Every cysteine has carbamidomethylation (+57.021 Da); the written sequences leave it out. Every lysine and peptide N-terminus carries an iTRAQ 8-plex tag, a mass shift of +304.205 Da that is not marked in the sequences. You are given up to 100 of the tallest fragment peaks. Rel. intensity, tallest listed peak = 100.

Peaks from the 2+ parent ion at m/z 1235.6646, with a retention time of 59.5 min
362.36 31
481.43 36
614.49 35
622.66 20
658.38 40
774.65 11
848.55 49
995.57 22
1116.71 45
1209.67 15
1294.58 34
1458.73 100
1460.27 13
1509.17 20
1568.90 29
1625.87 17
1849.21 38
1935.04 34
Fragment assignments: 658.38 = y6 | 1116.71 = y10 | 1458.73 = y13 +VDQ | 1849.21 = y16 +QVY | 362.36 = b1 +G | 622.66 = b3 +FI | 1568.90 = b11 | 995.57 = b6-NH3 | 1209.67 = b8-NH3 | 481.43 = a2
What it could be:
1. GFIQVYVDQVDEDIVAVTR 90%
PTMs: only the fixed ones
Molecular formula: C104[13C]7H176N27[15N]O35
Calculated monoisotopic mass: 2469.3058 Da
Precursor mass error: +3.6 ppm
Intensity explained: 64%
Bond coverage: 6 of 18
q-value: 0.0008
Protein match: Glycogen debranching enzyme (Agl, A6HVA9)

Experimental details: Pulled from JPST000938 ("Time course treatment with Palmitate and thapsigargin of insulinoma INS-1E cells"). The sample was taken from Rattus rattus. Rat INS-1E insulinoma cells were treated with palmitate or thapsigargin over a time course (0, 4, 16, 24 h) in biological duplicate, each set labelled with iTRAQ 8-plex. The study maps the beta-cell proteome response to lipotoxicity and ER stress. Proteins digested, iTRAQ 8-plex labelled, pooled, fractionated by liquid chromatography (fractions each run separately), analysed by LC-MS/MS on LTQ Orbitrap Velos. Protease: trypsin. Recorded with CID fragmentation (instrument: LTQ Orbitrap Velos). Fragment tolerance: 0.5 m/z.